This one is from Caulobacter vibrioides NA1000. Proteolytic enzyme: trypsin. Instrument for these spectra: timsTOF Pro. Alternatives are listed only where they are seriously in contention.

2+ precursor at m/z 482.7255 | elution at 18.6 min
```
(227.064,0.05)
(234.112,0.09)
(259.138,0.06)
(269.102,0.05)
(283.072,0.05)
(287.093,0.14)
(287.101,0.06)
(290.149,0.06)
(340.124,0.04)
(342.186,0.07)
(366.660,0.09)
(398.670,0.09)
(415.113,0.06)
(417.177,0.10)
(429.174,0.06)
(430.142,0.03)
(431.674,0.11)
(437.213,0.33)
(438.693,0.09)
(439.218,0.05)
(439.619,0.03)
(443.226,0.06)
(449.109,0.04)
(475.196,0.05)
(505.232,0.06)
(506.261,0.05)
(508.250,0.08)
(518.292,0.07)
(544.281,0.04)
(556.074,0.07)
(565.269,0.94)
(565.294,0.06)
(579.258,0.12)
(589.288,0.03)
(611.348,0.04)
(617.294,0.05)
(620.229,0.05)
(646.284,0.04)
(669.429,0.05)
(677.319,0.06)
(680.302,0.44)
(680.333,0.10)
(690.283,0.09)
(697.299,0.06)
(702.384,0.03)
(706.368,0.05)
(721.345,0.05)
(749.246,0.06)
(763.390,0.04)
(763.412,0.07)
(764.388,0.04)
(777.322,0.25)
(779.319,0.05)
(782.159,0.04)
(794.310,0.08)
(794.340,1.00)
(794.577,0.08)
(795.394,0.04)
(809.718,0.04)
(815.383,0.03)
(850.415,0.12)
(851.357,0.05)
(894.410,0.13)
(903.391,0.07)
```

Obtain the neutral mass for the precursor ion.
A neutral mass of 963.436 Da follows from (m/z − 1.00728) × 2.

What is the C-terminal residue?
Arginine, R.

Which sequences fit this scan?
AVNDGAFDR - confident, 99%

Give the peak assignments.
* 794.340 = y(7)
* 565.269 = y(5)
* 680.302 = y(6)
* 437.213 = y(3)
* 777.322 = y(7)-NH3
* 438.693 = y(8)-NH3^2
* 508.250 = y(4)
* 290.149 = y(2)

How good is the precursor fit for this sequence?
m/z calculated: 482.7278. Resulting error: -4.7 ppm.

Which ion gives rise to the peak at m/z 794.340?
The signal at m/z 794.340 is annotated y(7): the last 7 residues (NDGAFDR), charge 1+.